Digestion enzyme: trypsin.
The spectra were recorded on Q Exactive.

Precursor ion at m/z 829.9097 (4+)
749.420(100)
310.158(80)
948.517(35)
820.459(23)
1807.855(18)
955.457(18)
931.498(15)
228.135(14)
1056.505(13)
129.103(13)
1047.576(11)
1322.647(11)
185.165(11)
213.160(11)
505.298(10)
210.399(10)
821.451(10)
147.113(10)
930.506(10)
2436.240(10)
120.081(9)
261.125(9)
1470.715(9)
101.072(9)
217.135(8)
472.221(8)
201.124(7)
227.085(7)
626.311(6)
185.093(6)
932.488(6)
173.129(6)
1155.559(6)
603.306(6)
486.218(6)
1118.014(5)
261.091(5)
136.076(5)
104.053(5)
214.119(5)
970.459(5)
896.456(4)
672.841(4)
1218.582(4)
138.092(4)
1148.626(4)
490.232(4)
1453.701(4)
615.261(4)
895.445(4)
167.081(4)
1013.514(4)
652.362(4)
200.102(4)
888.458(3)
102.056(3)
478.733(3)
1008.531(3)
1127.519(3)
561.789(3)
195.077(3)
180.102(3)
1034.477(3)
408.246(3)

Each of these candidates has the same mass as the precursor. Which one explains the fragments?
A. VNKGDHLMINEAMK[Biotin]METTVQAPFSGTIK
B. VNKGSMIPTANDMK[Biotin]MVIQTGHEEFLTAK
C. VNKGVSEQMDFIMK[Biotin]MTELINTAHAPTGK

Best fit: A
Matched b and y ions per candidate: 17 for A, 2 for B and 3 for C.

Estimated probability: 90%
Peak labels: 749.420 = y7, 948.517 = y9, 820.459 = y8, 1807.855 = b14, 931.498 = y9-NH3, 228.135 = internal IN, 129.103 = y1-H2O, 1047.576 = y10, 1322.647 = b12, 505.298 = y5, 147.113 = y1, 930.506 = y9-H2O, 120.081 = imm(F), 101.072 = imm(Q), 201.124 = y4-NH3++, 626.311 = b11++, 486.218 = internal MK[Biotin], 261.091 = internal ME, 104.053 = imm(M), 214.119 = b2, 896.456 = b8 M+1, 1148.626 = y11, 490.232 = internal PFSGT, 1453.701 = b13, 615.261 = internal K[Biotin]ME, 895.445 = b8, 652.362 = y6, 200.102 = internal QA, 102.056 = imm(E), 1008.531 = b9, 561.789 = b10++, 1034.477 = b16++